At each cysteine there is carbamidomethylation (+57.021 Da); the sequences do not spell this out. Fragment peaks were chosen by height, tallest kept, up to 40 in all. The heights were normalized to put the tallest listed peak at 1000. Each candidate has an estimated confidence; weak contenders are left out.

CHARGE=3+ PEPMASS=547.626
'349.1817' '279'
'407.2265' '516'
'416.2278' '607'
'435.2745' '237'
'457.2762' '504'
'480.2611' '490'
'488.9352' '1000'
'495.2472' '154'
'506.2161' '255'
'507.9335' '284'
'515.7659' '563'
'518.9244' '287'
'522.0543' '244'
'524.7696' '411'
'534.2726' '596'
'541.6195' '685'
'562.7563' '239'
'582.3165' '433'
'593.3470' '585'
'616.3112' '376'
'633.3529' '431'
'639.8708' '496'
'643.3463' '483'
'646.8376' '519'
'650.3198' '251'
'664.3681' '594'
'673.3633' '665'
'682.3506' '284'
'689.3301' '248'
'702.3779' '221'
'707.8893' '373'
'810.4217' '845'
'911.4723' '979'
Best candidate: TGHALLHTLYGQAMK, 99%
PTMs: none
Theoretical neutral mass: 1639.8504 Da
Bond coverage: 8 of 14
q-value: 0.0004
Neutral mass: 1639.856 Da
Residues the ladder does not order: T1-H3, A4-L5, L9-Y10, G11-Q12, M14-K15
Fragment assignments: 534.2726: y5, 810.4217: y7, 911.4723: y8, 524.7696: y9^2, 673.3633: y12^2, 480.2611: b5, 593.3470: b6, 416.2278: b8^2, 646.8376: b12^2, 682.3506: b13^2, 515.7659: y9-H2O^2, 664.3681: y12-H2O^2, 407.2265: b8-H2O^2, 541.6195: precursor-H2O^3, 435.2745: internal HALL

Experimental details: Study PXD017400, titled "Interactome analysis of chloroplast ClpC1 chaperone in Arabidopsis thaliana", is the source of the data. The analysed material came from Arabidopsis thaliana. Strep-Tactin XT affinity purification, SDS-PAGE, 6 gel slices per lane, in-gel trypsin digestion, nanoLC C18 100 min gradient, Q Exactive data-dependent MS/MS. The proteins had been digested by trypsin. Analysis was carried out on Q Exactive.